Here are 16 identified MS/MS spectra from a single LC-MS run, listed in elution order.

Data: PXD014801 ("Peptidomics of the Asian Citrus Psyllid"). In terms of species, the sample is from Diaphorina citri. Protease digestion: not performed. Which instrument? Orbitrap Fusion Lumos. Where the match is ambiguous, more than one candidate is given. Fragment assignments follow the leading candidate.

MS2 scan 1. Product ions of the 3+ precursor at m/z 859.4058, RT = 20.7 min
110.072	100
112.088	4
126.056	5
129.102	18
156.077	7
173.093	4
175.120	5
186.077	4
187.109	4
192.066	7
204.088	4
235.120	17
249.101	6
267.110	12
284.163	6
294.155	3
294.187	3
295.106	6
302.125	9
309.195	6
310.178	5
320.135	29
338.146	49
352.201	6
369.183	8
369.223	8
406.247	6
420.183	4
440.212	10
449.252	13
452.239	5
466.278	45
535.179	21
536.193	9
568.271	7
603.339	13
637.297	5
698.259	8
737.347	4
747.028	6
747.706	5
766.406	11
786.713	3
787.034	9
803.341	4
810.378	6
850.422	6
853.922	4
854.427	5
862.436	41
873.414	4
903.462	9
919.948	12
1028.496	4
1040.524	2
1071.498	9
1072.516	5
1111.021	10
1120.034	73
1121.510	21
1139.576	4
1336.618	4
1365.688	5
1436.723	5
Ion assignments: 175.120 -> y1 +R; 369.223 -> y3 +PP; 466.278 -> y4 +P; 603.339 -> y5 +H; 766.406 -> y6 +Y; 903.462 -> y7 +H; 452.239 -> y7^2; 1040.524 -> y8 +H; 1139.576 -> y9 +V; 1365.688 -> y11 +PE; 1436.723 -> y12 +A; 862.436 -> y14^2 +MR; 919.948 -> y15^2 +D; 1071.498 -> y18^2 +STD; 1120.034 -> y19^2 +P; 747.028 -> y19^3; 338.146 -> b3 +AEH; 352.201 -> y3-NH3; 449.252 -> y4-NH3; 853.922 -> y14-NH3^2; 1111.021 -> y19-H2O^2; 320.135 -> b3-H2O; 173.093 -> a2; 235.120 -> int(HP); 249.101 -> int(EH-H2O); 267.110 -> int(EH); 110.072 -> immonium H; 112.088 -> immonium R-NH3; 854.427 -> y14-NH3^2 iso1
Rank 1: AEHPSTDDMRAPEVHHYHPPPR (99%)
Modified residues: none
Theoretical neutral mass: 2575.1775 Da
Mass error: +7.0 ppm
Precursor neutral mass: 2575.196 Da

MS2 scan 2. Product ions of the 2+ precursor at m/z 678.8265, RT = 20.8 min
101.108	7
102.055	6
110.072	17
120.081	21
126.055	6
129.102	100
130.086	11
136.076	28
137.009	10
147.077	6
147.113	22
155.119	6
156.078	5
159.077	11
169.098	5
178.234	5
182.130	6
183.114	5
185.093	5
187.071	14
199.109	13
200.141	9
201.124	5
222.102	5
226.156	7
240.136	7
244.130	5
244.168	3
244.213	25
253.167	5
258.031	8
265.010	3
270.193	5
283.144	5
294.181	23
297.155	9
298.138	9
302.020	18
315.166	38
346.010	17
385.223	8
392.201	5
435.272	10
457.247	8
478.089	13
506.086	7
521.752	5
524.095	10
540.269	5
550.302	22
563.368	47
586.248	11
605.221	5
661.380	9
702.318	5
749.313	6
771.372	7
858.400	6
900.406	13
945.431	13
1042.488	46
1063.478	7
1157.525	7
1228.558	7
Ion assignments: 147.113 -> y1 +K; 294.181 -> y2 +F; 457.247 -> y3 +Y; 858.400 -> y7; 945.431 -> y8 +S; 1042.488 -> y9 +P; 521.752 -> y9^2; 1157.525 -> y10 +D; 1228.558 -> y11 +A; 200.141 -> b2 +KA; 315.166 -> b3 +D; 771.372 -> b8; 900.406 -> b9 +E; 1063.478 -> b10 +Y; 129.102 -> y1-H2O; 130.086 -> y1-NH3; 182.130 -> b2-H2O; 183.114 -> b2-NH3; 297.155 -> b3-H2O; 298.138 -> b3-NH3; 101.108 -> a1; 586.248 -> int(PSGSQE); 102.055 -> immonium E; 120.081 -> immonium F; 136.076 -> immonium Y
Rank 1: KADPSGSQEYFK (99%)
Modified residues: none
Theoretical neutral mass: 1355.6357 Da
Mass error: +2.0 ppm
Precursor neutral mass: 1355.638 Da

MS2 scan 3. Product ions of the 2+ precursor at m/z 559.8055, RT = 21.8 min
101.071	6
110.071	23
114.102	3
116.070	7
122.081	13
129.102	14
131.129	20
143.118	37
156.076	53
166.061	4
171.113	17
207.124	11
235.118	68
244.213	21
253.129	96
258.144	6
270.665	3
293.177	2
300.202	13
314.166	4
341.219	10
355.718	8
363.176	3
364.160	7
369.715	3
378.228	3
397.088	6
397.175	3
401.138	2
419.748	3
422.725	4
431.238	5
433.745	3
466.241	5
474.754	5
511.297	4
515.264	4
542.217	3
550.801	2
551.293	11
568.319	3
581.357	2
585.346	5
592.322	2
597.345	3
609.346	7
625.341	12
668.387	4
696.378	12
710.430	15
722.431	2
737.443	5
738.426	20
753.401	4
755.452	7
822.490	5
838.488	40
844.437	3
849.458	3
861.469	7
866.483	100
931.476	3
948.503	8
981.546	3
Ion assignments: 156.076 -> y1 +H; 253.129 -> y2 +P; 861.469 -> y7; 431.238 -> y7^2; 948.503 -> y8 +S; 474.754 -> y8^2; 171.113 -> b2 +GI; 258.144 -> b3 +S; 511.297 -> b5 +PR; 625.341 -> b6 +N; 738.426 -> b7 +I; 369.715 -> b7^2; 866.483 -> b8 +Q; 433.745 -> b8^2; 235.118 -> y2-H2O; 363.176 -> y3-H2O; 364.160 -> y3-NH3; 844.437 -> y7-NH3; 422.725 -> y7-NH3^2; 931.476 -> y8-NH3; 466.241 -> y8-NH3^2; 849.458 -> b8-NH3; 143.118 -> a2; 597.345 -> a6; 710.430 -> a7; 838.488 -> a8; 550.801 -> prec-H2O^2; 551.293 -> prec-NH3^2; 609.346 -> int(PRNIQ); 101.071 -> immonium Q; 110.071 -> immonium H
Rank 1: GISPRNIQPH (90%)
Modified residues: none
Theoretical neutral mass: 1117.5992 Da
Mass error: -2.5 ppm
Precursor neutral mass: 1117.596 Da

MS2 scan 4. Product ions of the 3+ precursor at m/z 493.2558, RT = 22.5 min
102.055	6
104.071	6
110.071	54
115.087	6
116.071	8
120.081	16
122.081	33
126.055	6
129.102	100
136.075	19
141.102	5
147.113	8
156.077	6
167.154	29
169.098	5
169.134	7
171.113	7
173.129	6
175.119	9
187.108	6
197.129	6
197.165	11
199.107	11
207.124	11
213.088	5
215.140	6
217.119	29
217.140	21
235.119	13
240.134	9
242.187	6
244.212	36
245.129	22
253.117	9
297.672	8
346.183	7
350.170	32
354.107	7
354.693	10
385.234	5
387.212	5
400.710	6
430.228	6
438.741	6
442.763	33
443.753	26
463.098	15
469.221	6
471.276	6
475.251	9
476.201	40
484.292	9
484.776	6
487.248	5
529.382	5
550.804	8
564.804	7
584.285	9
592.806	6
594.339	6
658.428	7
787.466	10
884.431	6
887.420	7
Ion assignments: 253.117 -> y2 +FS; 350.170 -> y3 +P; 584.285 -> y5 +PH; 884.431 -> y8 +NVS; 242.187 -> b2 +KI; 594.339 -> b6; 297.672 -> b6^2; 354.693 -> b7^2 +N; 564.804 -> b11^2; 469.221 -> y4-H2O; 141.102 -> b3-H2O^2; 346.183 -> b7-NH3^2; 438.741 -> b9-H2O^2; 487.248 -> prec-H2O^3; 110.071 -> immonium H; 120.081 -> immonium F
Rank 1: KIGSAHNVSPHPFS (90%)
Modified residues: none
Theoretical neutral mass: 1476.7474 Da
Mass error: -1.2 ppm
Precursor neutral mass: 1476.746 Da

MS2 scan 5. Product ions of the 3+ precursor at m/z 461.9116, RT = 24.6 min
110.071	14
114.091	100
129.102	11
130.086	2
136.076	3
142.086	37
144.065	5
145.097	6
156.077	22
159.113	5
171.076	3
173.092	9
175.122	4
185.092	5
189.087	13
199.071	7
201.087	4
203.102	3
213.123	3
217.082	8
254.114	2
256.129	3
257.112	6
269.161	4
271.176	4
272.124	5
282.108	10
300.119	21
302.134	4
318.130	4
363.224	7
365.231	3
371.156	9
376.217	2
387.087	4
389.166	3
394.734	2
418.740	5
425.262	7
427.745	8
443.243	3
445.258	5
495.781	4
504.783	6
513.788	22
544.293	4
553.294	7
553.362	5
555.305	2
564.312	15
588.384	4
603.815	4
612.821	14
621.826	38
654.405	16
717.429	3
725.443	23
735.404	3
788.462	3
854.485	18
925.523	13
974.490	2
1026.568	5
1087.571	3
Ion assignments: 156.077 -> y1 +H; 269.161 -> y2 +L; 425.262 -> y3 +R; 553.362 -> y4 +K; 654.405 -> y5 +T; 725.443 -> y6 +A; 363.224 -> y6^2; 854.485 -> y7 +E; 427.745 -> y7^2; 925.523 -> y8 +A; 1026.568 -> y9 +T; 513.788 -> y9^2; 564.312 -> y10^2 +T; 621.826 -> y11^2 +D; 142.086 -> b1 +[+42.0106]-V; 257.112 -> b2 +D; 418.740 -> y7-H2O^2; 504.783 -> y9-H2O^2; 555.305 -> y10-H2O^2; 612.821 -> y11-H2O^2; 114.091 -> a1; 145.097 -> int(TA-CO); 173.092 -> int(TA); 185.092 -> int(TT-H2O); 189.087 -> int(DT-CO); 199.071 -> int(DT-H2O); 201.087 -> int(AE); 203.102 -> int(TT); 217.082 -> int(DT); 254.114 -> int(AEA-H2O); 272.124 -> int(AEA); 300.119 -> int(DTT-H2O); 302.134 -> int(TAE); 318.130 -> int(DTT); 389.166 -> int(DTTA); 110.071 -> immonium H
Rank 1: [+42.0106]-VDTTAEATKRLH (99%)
Modified residues: acetylation on the N-terminus
Theoretical neutral mass: 1382.7154 Da
Mass error: -1.7 ppm
Precursor neutral mass: 1382.713 Da

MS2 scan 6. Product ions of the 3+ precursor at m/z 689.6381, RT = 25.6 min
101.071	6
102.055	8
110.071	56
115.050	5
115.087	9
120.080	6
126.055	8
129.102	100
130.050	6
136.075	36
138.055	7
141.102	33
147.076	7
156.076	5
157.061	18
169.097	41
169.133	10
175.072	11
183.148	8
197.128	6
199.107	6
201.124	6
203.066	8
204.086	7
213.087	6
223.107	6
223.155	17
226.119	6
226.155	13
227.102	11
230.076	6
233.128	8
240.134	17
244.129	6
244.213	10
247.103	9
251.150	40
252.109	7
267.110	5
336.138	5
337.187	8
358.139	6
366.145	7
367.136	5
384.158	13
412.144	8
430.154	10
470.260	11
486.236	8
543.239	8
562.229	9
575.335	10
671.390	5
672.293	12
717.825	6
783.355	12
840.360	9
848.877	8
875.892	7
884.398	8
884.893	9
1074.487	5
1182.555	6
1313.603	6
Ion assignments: 247.103 -> y2 +NN; 384.158 -> y3 +H; 783.355 -> y13^2; 848.877 -> y14^2 +M; 884.398 -> y15^2 +A; 203.066 -> b2 +SD; 115.050 -> y1-H2O; 230.076 -> y2-NH3; 367.136 -> y3-NH3; 840.360 -> y14-NH3^2; 875.892 -> y15-NH3^2; 175.072 -> a2; 101.071 -> immonium Q; 102.055 -> immonium E; 110.071 -> immonium H; 136.075 -> immonium Y; 884.893 -> y15^2 iso1
Rank 1: SDPAMSYQIGRNAYEHNN (90%)
Modified residues: none
Theoretical neutral mass: 2065.8912 Da
Mass error: +0.6 ppm
Precursor neutral mass: 2065.892 Da

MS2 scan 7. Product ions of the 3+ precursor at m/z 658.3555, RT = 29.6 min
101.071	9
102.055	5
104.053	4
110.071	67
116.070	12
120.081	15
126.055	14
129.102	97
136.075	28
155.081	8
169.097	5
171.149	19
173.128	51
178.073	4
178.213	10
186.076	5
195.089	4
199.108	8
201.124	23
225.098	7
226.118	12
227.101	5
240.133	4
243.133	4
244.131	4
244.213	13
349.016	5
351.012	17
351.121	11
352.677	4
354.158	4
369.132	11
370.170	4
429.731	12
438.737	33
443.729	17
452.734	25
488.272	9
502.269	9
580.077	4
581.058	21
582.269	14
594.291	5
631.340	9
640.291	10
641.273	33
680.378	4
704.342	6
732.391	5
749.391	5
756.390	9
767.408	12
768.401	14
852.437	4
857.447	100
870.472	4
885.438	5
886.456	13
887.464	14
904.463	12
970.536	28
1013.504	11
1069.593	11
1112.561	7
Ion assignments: 631.340 -> y6; 857.447 -> y8 +PE; 970.536 -> y9 +I; 1069.593 -> y10 +V; 732.391 -> y14^2; 201.124 -> b2 +SL; 680.378 -> b7; 767.408 -> b8 +S; 904.463 -> b9 +H; 452.734 -> b9^2; 502.269 -> b10^2 +V; 749.391 -> b8-H2O; 886.456 -> b9-H2O; 443.729 -> b9-H2O^2; 173.128 -> a2; 195.089 -> int(HG); 199.108 -> int(PE-CO); 225.098 -> int(SH); 227.101 -> int(PE); 101.071 -> immonium Q; 102.055 -> immonium E; 110.071 -> immonium H; 887.464 -> b9-H2O iso1
Rank 1: SLATHGLSHVIPERSQGLA (90%)
Modified residues: none
Theoretical neutral mass: 1972.0490 Da
Mass error: -2.2 ppm
Precursor neutral mass: 1972.045 Da

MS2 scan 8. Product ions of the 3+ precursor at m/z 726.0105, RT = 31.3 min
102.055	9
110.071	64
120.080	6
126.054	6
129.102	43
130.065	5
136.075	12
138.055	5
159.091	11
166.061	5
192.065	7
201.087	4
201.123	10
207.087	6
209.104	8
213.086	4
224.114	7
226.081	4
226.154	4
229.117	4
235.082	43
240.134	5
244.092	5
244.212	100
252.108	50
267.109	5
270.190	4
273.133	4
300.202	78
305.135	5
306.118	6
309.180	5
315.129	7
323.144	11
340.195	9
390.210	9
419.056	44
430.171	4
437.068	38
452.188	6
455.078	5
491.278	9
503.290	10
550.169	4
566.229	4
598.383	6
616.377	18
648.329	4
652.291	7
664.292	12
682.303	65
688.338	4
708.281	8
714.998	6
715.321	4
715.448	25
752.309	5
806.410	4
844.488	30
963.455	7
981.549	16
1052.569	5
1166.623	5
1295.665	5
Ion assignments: 390.210 -> y3 +RNT; 503.290 -> y4 +I; 616.377 -> y5 +L; 715.448 -> y6 +V; 844.488 -> y7 +E; 981.549 -> y8 +H; 491.278 -> y8^2; 1052.569 -> y9 +A; 1166.623 -> y10 +N; 1295.665 -> y11 +E; 648.329 -> y11^2; 252.108 -> b2 +NH; 323.144 -> b3 +A; 452.188 -> b4 +E; 566.229 -> b5 +N; 752.309 -> b6 +W; 102.055 -> y1-H2O; 235.082 -> b2-NH3; 305.135 -> b3-H2O; 306.118 -> b3-NH3; 963.455 -> b16-NH3^2; 224.114 -> a2; 315.129 -> int(AEN); 430.171 -> int(ENW); 110.071 -> immonium H; 159.091 -> immonium W
Rank 1: NHAENWEENAHEVLIRNT (99%)
Modified residues: none
Theoretical neutral mass: 2175.0093 Da
Mass error: +0.2 ppm
Precursor neutral mass: 2175.010 Da

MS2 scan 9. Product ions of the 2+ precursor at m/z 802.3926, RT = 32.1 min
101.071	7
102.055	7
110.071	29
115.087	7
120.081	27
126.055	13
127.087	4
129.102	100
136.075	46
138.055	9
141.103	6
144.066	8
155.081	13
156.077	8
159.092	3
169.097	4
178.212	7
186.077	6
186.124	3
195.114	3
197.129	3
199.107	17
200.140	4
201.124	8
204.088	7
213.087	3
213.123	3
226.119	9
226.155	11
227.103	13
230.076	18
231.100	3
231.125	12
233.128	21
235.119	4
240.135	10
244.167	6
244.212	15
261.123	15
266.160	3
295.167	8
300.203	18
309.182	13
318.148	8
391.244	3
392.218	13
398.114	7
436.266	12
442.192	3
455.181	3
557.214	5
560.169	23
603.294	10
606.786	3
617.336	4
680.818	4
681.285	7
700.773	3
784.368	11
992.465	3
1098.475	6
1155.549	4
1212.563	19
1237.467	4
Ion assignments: 295.167 -> y2 +YL; 392.218 -> y3 +P; 266.160 -> b2 +KH; 436.266 -> b4 +GL; 992.465 -> b9; 1155.549 -> b10 +Y; 1212.563 -> b11 +G; 606.786 -> b11^2; 617.336 -> b6-NH3; 442.192 -> int(PTQD); 101.071 -> immonium Q; 110.071 -> immonium H; 136.075 -> immonium Y
Rank 1: KHGLPTQDDYGPYL (90%)
Modified residues: none
Theoretical neutral mass: 1602.7678 Da
Mass error: +1.8 ppm
Precursor neutral mass: 1602.771 Da

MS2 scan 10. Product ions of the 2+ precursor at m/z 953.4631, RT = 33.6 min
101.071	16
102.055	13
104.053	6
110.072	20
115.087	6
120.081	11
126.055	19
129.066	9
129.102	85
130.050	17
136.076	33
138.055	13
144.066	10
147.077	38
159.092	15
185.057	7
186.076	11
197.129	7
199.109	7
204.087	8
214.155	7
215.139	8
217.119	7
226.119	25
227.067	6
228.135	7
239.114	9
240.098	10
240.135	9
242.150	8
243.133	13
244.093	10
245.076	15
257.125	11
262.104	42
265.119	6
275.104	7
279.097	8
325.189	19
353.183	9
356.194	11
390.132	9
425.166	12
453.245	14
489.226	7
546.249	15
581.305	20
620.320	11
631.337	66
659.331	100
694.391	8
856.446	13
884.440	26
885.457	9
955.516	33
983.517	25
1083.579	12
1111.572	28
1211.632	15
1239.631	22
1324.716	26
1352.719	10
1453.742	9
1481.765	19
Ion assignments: 147.077 -> y1 +Q; 262.104 -> y2 +D; 425.166 -> y3 +Y; 489.226 -> b4; 546.249 -> b5 +G; 659.331 -> b6 +L; 884.440 -> b8 +PQ; 983.517 -> b9 +V; 1111.572 -> b10 +Q; 1239.631 -> b11 +Q; 620.320 -> b11^2; 1352.719 -> b12 +I; 1481.765 -> b13 +E; 129.066 -> y1-H2O; 130.050 -> y1-NH3; 244.093 -> y2-H2O; 245.076 -> y2-NH3; 631.337 -> a6; 856.446 -> a8; 955.516 -> a9; 1083.579 -> a10; 1211.632 -> a11; 1324.716 -> a12; 325.189 -> int(PQV); 356.194 -> int(QVQ); 453.245 -> int(PQVQ); 581.305 -> int(PQVQQ); 694.391 -> int(PQVQQI); 101.071 -> immonium Q; 102.055 -> immonium E; 104.053 -> immonium M; 136.076 -> immonium Y
Rank 1: RMSNGLPQVQQIEYDQ (99%)
Modified residues: none
Theoretical neutral mass: 1904.9051 Da
Mass error: +3.5 ppm
Precursor neutral mass: 1904.912 Da

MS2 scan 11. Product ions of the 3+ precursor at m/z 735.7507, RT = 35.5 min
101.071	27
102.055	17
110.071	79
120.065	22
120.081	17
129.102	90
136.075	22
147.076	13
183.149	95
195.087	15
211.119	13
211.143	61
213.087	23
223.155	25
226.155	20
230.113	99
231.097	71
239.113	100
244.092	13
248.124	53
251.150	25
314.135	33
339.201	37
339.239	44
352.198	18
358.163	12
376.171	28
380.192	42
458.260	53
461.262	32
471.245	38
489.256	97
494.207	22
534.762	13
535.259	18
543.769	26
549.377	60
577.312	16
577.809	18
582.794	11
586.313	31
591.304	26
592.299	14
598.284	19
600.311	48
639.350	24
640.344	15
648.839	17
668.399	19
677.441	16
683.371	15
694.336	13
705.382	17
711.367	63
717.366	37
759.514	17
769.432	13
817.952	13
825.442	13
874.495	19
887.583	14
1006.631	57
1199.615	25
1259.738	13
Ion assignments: 120.065 -> y1 +T; 248.124 -> y2 +Q; 458.260 -> y4 +PI; 668.399 -> y6 +PI; 1006.631 -> y9 +PIK; 239.113 -> b2 +HT; 376.171 -> b3 +H; 489.256 -> b4 +I; 586.313 -> b5 +P; 543.769 -> b9^2; 1199.615 -> b10 +L; 600.311 -> b10^2; 648.839 -> b11^2 +P; 705.382 -> b12^2 +I; 769.432 -> b13^2 +K; 817.952 -> b14^2 +P; 874.495 -> b15^2 +I; 102.055 -> y1-H2O; 230.113 -> y2-H2O; 231.097 -> y2-NH3; 358.163 -> b3-H2O; 471.245 -> b4-H2O; 825.442 -> b7-H2O; 534.762 -> b9-H2O^2; 535.259 -> b9-NH3^2; 591.304 -> b10-H2O^2; 211.119 -> a2; 461.262 -> a4; 183.149 -> int(IP-CO); 211.143 -> int(IP); 223.155 -> int(HI-CO); 226.155 -> int(PK); 244.092 -> int(EN); 251.150 -> int(HI); 339.201 -> int(PIQ); 339.239 -> int(IPK); 352.198 -> int(THI); 549.377 -> int(PIKPI); 598.284 -> int(PKENE); 711.367 -> int(PKENEL); 101.071 -> immonium Q; 110.071 -> immonium H
Rank 1: HTHIPKENELPIKPIPIQT (99%)
Modified residues: none
Theoretical neutral mass: 2204.2317 Da
Mass error: -0.7 ppm
Precursor neutral mass: 2204.230 Da

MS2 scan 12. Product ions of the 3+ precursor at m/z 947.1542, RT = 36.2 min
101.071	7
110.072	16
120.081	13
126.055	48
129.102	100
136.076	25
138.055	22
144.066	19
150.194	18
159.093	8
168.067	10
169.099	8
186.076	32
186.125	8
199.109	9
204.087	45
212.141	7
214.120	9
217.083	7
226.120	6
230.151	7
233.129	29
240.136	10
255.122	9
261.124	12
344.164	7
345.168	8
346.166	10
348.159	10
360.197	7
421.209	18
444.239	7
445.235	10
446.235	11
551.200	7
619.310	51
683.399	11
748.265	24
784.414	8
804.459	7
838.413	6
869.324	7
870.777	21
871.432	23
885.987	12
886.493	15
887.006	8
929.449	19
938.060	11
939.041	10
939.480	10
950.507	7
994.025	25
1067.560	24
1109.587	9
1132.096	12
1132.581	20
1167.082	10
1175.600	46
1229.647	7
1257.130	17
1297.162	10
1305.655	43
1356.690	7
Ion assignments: 683.399 -> y12^2; 804.459 -> y14^2 +LE; 885.987 -> y15^2 +Y; 950.507 -> y16^2 +E; 994.025 -> y17^2 +S; 1067.560 -> y18^2 +F; 1175.600 -> y20^2 +SE; 1257.130 -> y21^2 +Y; 1305.655 -> y22^2 +P; 870.777 -> y22^3; 230.151 -> b2 +KT; 1167.082 -> y20-NH3^2; 212.141 -> b2-H2O; 348.159 -> int(PYS); 110.072 -> immonium H; 120.081 -> immonium F; 136.076 -> immonium Y; 886.493 -> y15^2 iso1
Rank 1: KTPYSEFSEYLEKNHRITGARLEA (90%)
Modified residues: none
Theoretical neutral mass: 2838.4301 Da
Mass error: +3.8 ppm
Precursor neutral mass: 2838.441 Da

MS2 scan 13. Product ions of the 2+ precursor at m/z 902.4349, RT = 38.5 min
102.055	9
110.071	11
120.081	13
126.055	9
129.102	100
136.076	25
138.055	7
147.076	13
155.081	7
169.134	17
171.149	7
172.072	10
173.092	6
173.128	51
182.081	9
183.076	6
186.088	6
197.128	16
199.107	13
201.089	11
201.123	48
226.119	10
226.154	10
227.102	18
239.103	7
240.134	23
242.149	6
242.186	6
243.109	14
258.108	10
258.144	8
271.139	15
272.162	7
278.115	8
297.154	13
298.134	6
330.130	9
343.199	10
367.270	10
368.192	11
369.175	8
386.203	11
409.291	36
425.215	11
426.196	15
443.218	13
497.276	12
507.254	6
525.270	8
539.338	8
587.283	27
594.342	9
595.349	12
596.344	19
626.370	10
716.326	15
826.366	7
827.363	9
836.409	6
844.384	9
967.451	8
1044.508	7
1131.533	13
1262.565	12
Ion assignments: 182.081 -> y1 +Y; 239.103 -> y2 +G; 587.283 -> y5 +KYG; 716.326 -> y6 +E; 844.384 -> y7 +Q; 1044.508 -> y9 +SI; 1131.533 -> y10 +S; 1262.565 -> y11 +M; 201.123 -> b2 +SL; 272.162 -> b3 +A; 386.203 -> b4 +N; 278.115 -> y3-H2O; 826.366 -> y7-H2O; 827.363 -> y7-NH3; 368.192 -> b4-H2O; 369.175 -> b4-NH3; 425.215 -> b5-H2O; 426.196 -> b5-NH3; 525.270 -> b6-NH3; 173.128 -> a2; 243.109 -> int(ANG); 271.139 -> int(NGV); 102.055 -> immonium E; 136.076 -> immonium Y
Rank 1: SLANGVMSSIQEKYGGY (99%)
Modified residues: none
Theoretical neutral mass: 1802.8509 Da
Mass error: +2.4 ppm
Precursor neutral mass: 1802.855 Da

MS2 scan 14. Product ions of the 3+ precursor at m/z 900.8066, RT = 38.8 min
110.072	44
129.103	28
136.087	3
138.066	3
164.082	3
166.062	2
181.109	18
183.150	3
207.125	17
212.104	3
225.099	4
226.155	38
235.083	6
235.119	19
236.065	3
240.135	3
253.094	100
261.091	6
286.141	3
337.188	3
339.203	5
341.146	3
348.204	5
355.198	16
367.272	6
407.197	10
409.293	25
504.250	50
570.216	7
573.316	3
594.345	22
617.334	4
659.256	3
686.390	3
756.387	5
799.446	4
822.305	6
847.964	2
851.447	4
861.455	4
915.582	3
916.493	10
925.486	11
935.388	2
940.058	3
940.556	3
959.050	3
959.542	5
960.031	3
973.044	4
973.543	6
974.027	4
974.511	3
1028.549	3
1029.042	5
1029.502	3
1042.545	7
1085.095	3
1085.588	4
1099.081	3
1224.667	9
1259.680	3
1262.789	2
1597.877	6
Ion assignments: 407.197 -> y3 +KEM; 504.250 -> y4 +P; 617.334 -> y5 +I; 851.447 -> y7 +PH; 940.058 -> y16^2; 1224.667 -> y21^2; 253.094 -> b2 +HD; 822.305 -> b7; 935.388 -> b8 +L; 756.387 -> b13^2; 861.455 -> b15^2 +PI; 925.486 -> b16^2 +Q; 1042.545 -> b18^2 +PH; 1099.081 -> b19^2 +I; 261.091 -> y2-H2O; 235.083 -> b2-H2O; 225.099 -> a2; 207.125 -> int(PH-CO); 212.104 -> int(PN); 226.155 -> int(PK); 235.119 -> int(PH); 337.188 -> int(PKE-H2O); 339.203 -> int(PIQ); 341.146 -> int(PNE); 348.204 -> int(PHI); 355.198 -> int(PKE); 570.216 -> int(PNEND); 573.316 -> int(PIQPH); 110.072 -> immonium H; 940.556 -> y16^2 iso1
Rank 1: HDPNENDLPIRPIPIQPHIPKEM (90%)
Modified residues: none
Theoretical neutral mass: 2699.3854 Da
Mass error: +4.7 ppm
Precursor neutral mass: 2699.398 Da

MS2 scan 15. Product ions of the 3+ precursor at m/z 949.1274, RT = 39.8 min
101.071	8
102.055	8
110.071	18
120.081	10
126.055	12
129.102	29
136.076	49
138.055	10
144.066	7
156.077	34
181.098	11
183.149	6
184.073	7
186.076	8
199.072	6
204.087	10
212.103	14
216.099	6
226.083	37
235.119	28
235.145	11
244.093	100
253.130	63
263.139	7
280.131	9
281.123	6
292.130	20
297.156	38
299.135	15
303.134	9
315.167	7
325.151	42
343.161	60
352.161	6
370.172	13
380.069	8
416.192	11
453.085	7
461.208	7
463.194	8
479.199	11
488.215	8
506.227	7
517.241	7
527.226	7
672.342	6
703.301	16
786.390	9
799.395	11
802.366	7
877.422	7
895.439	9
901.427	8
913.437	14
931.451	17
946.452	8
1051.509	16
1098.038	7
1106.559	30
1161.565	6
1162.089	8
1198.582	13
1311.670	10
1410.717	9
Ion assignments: 156.077 -> y1 +H; 253.130 -> y2 +P; 416.192 -> y3 +Y; 672.342 -> y5 +KQ; 786.390 -> y6 +N; 1051.509 -> y8 +HQ; 1198.582 -> y9 +F; 1311.670 -> y10 +I; 1410.717 -> y11 +V; 1106.559 -> y19^2; 244.093 -> b2 +EN; 343.161 -> b3 +V; 506.227 -> b4 +Y; 235.119 -> y2-H2O; 527.226 -> y4-NH3; 1098.038 -> y19-NH3^2; 1161.565 -> y20-H2O^2; 1162.089 -> y20-NH3^2; 226.083 -> b2-H2O; 325.151 -> b3-H2O; 488.215 -> b4-H2O; 102.055 -> a1; 216.099 -> a2; 315.167 -> a3; 212.103 -> int(PN); 235.145 -> int(VY-CO); 263.139 -> int(VY); 281.123 -> int(PNS-H2O); 292.130 -> int(YQ); 299.135 -> int(PNS); 370.172 -> int(PNSA); 517.241 -> int(PNSAF); 101.071 -> immonium Q; 110.071 -> immonium H; 120.081 -> immonium F; 136.076 -> immonium Y
Rank 1: ENVYQPNSAFADVVIFHQNKQYPH (99%)
Modified residues: none
Theoretical neutral mass: 2844.3620 Da
Mass error: -0.6 ppm
Precursor neutral mass: 2844.360 Da

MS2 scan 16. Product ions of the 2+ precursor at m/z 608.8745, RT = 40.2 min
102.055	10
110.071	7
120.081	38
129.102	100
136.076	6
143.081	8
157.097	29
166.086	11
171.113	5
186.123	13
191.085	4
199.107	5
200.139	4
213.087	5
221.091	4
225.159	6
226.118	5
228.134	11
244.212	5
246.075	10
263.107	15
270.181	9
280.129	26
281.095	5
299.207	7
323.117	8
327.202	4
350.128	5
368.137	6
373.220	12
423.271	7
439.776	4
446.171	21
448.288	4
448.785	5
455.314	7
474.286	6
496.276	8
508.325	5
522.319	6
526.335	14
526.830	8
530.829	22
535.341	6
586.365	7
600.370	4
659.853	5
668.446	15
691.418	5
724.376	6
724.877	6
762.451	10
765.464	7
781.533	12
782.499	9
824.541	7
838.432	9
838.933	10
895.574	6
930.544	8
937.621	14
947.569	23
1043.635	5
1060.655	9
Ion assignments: 166.086 -> y1 +F; 280.129 -> y2 +N; 691.418 -> y6; 762.451 -> y7 +A; 947.569 -> y9 +GK; 474.286 -> y9^2; 1060.655 -> y10 +L; 530.829 -> y10^2; 157.097 -> b2 +GV; 270.181 -> b3 +L; 327.202 -> b4 +G; 526.335 -> b6 +KA; 824.541 -> b9 +KGL; 937.621 -> b10 +L; 373.220 -> y7-NH3^2; 930.544 -> y9-NH3; 1043.635 -> y10-NH3; 522.319 -> y10-NH3^2; 508.325 -> b6-H2O; 129.102 -> a2; 299.207 -> a4; 171.113 -> int(LG); 186.123 -> int(GK); 200.139 -> int(KA); 228.134 -> int(LN); 120.081 -> immonium F
Rank 1: GVLGKAKGLLNF (99%)
Modified residues: none
Theoretical neutral mass: 1215.7339 Da
Mass error: +0.4 ppm
Precursor neutral mass: 1215.734 Da